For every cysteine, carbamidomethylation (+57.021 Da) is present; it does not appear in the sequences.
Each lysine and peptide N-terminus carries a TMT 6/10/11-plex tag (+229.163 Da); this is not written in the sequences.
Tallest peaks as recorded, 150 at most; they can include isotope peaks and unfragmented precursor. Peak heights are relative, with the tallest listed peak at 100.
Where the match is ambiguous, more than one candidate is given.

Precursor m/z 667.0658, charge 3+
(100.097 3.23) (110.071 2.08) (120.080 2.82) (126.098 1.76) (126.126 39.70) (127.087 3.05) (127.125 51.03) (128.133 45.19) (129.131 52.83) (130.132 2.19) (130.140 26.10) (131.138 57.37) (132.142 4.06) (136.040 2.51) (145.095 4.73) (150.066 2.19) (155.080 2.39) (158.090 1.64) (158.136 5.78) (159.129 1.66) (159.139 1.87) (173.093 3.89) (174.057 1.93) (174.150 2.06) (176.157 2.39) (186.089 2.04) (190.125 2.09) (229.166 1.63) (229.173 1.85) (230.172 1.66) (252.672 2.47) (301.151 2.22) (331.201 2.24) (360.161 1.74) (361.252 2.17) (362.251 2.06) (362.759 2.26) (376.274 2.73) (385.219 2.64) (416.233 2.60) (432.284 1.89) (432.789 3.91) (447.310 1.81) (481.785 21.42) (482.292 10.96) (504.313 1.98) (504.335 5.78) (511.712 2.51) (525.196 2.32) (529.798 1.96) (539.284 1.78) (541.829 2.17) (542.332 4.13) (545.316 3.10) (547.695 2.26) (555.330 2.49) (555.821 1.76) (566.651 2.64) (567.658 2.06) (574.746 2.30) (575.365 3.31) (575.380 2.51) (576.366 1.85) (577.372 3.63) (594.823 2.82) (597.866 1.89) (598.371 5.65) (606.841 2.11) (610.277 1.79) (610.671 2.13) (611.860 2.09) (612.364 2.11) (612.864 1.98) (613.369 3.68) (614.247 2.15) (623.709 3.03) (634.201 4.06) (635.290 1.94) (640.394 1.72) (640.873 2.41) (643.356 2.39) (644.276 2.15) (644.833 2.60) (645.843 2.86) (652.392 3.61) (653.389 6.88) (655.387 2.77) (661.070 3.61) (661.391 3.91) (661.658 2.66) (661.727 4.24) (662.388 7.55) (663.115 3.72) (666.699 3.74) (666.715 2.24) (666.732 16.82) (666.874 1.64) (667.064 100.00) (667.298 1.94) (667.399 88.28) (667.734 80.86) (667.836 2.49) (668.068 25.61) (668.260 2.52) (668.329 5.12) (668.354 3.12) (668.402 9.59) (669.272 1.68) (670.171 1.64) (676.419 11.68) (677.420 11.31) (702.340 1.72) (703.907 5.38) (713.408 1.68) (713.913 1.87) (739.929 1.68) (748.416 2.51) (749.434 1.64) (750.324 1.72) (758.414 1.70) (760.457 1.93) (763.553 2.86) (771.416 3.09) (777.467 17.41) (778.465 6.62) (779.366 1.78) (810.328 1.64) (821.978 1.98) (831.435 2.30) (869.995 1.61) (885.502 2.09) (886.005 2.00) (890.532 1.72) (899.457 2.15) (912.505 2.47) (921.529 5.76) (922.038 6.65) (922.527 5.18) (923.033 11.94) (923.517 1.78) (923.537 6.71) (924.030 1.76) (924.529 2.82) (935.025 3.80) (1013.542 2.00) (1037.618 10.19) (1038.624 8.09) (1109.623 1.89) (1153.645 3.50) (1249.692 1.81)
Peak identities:
y1: 376.274
y2: 504.335
y2^2: 252.672
y3: 575.365
y4: 676.419
y5: 777.467
y6: 890.532
y7: 1037.618
y9: 1249.692
b4^2: 481.785
b5: 1109.623
b5^2: 555.330
b6^2: 611.860
b7^2: 662.388
b9^2: 748.416
b7-H2O^2: 653.389
b8-H2O^2: 703.907
b9-NH3^2: 739.929
parent-H2O^3: 661.070
parent-NH3^3: 661.391
parent^3: 667.064
internal TAQ: 301.151
immonium F: 120.080
tag ion: 230.172
reporter ion: 126.126
reporter ion: 127.125
reporter ion: 128.133
reporter ion: 129.131
reporter ion: 130.132
reporter ion: 130.140
reporter ion: 131.138
reporter ion 13C: 132.142
y3 13C: 576.366
b6^2 13C: 612.364
b6^2 13C2: 612.864
parent-NH3^3 13C: 661.727
parent^3 13C: 667.399
parent^3 13C2: 667.734
parent^3 13C3: 668.068
y5 13C: 778.465
y7 13C: 1038.624
Peptide call: KYPDFITTAQK (0.99)
Monoisotopic mass: 1998.1758 Da | Precursor mass error: -0.1 ppm | Bonds covered: 8 of 10 | Source protein: Uncharacterized protein (HaLaN_13494, A0A699ZDA4) | Location: 130-140 | Stretches of unproven order: K1-Y2, P3-D4

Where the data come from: Sample conditions: organism: Haematococcus pluvialis; material: extracellular vesicles from culture medium; treatment: high light (350 µmol/m2/s) and sodium acetate (45 mM) stress; extract: exosome protein extraction kit, tryptic peptides; method: TMT labelling, HPLC fractionation, LC-MS/MS. Peptides were generated by digestion with trypsin.